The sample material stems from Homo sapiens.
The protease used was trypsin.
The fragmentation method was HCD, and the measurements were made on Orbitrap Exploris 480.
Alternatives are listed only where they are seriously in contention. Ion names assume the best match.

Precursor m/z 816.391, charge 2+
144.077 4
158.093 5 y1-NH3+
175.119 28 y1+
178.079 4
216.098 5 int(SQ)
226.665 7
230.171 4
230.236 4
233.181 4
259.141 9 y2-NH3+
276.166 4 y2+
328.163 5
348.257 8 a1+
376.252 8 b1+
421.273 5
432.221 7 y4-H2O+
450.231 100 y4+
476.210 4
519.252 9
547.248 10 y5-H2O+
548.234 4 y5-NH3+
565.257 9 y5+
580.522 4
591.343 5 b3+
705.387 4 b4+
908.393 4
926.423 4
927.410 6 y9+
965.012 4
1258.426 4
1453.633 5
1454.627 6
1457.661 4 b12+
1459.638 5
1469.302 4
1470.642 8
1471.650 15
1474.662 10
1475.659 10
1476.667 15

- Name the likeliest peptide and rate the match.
  [TMTpro]-ASQNTSSSN[Deamidated]SSTR (99%)